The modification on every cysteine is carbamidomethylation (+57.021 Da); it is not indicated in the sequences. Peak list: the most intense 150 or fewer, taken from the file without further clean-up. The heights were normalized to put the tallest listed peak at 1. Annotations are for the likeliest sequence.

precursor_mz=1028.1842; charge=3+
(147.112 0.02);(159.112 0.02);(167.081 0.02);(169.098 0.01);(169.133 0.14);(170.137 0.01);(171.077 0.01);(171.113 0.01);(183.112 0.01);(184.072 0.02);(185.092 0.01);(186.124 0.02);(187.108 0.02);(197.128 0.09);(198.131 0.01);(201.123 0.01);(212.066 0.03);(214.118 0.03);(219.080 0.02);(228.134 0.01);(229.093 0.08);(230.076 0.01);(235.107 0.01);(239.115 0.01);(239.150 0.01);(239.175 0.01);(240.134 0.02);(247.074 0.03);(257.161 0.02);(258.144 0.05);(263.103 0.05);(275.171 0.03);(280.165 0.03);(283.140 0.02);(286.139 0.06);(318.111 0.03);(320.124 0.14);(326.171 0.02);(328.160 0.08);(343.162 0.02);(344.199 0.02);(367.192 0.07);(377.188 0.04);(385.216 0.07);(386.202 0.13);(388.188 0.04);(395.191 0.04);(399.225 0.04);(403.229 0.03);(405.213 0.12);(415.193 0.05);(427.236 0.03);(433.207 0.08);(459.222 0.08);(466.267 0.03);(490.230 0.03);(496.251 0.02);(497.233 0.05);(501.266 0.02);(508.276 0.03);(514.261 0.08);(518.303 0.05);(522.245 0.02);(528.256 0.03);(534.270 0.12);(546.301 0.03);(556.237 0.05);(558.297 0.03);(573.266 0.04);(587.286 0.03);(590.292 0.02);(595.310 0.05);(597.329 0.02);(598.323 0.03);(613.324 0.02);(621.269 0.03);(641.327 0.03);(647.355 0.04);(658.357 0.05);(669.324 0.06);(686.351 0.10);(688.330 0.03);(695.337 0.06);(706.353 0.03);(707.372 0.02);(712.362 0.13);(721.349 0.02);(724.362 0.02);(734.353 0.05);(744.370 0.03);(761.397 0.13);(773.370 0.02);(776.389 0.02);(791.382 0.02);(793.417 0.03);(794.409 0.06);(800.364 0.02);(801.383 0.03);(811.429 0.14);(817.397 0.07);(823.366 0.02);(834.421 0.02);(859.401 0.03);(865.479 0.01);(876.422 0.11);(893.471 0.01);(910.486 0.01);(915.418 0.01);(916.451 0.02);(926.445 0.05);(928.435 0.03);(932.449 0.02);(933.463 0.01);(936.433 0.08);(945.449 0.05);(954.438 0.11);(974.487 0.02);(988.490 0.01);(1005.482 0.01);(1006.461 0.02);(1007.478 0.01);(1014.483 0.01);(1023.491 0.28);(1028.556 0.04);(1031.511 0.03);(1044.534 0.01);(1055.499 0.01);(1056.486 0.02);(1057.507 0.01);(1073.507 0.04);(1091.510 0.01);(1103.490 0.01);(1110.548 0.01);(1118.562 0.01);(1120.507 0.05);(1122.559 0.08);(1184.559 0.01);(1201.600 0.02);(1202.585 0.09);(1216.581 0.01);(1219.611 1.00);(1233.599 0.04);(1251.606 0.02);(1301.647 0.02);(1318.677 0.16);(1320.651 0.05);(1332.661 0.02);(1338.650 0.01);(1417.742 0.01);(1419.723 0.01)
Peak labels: y1+ at 147.112 | y2+ at 275.171 | y3+ at 403.229 | y4+ at 534.270 | y5+ at 647.355 | y6+ at 761.397 | y7+ at 876.422 | y8+ at 1023.491 | y9+ at 1122.559 | y10+ at 1219.611 | y11+ at 1318.677 | y12+ at 1417.742 | b2+ at 263.103 | b3+ at 320.124 | b4+ at 433.207 | b7+ at 734.353 | b9+ at 954.438 | b12+ at 1251.606 | y2-H2O+ at 257.161 | y2-NH3+ at 258.144 | y3-H2O+ at 385.216 | y3-NH3+ at 386.202 | y6-NH3+ at 744.370 | y7-NH3+ at 859.401 | y8-H2O+ at 1005.482 | y8-NH3+ at 1006.461 | y10-H2O+ at 1201.600 | y10-NH3+ at 1202.585 | y11-NH3+ at 1301.647 | b4-H2O+ at 415.193 | b8-H2O+ at 773.370 | b9-H2O+ at 936.433 | b11-H2O+ at 1120.507 | b12-H2O+ at 1233.599 | a2+ at 235.107 | a4+ at 405.213 | a9+ at 926.445 | internal SV-CO at 159.112 | internal PS-H2O at 167.081 | internal SV-H2O at 169.098 | internal VP-CO at 169.133 | internal GI at 171.113 | internal SI-H2O at 183.112 | internal PS at 185.092 | internal VN-CO at 186.124 | internal SV at 187.108 | internal VP at 197.128 | internal SI at 201.123 | internal VN at 214.118 | internal NL at 228.134 | internal NN at 229.093 | internal DN at 230.076 | internal DGI at 286.139 | internal VNN at 328.160 | internal DNL at 343.162 | internal PVF at 344.199 | internal DGIL at 399.225 | internal PVFD at 459.222 | internal FDNL at 490.230 | internal PVFDN at 573.266 | internal PSISVN at 598.323 | internal PVFDNL at 686.351 | internal VP-CO 13C at 170.137 | internal VP 13C at 198.131
Putative peptide: FDGILGMGYPSISVNNVVPVFDNLMQQK
Chance of being right: 99%
Runners-up: -
Mods: none
Chemical formula: C139H216N34O41S2
Mass error: +0.1 ppm
Bonds covered: 18 of 27
Protein match: Cathepsin D (Ctsd, G3I4W7)

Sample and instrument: The origin of the sample is Cricetulus griseus. The study asks why mutant Chinese hamster ovary cells (CHO-MG) take up less polyamine and resist the polyamine synthesis inhibitor MGBG. Label-free membrane proteomics compared four biological replicates each of wild-type CHO and CHO-MG cells, alongside genome sequencing and knockdown or complementation of ATP13A3. Experimental condition: strain: CHO cells; material: cells; extract: membrane fraction. Enzyme used for proteolysis: trypsin. The experiment used Q Exactive HF as its mass spectrometer. Where isotope peaks gave a fragment's charge, it was converted to its singly charged m/z.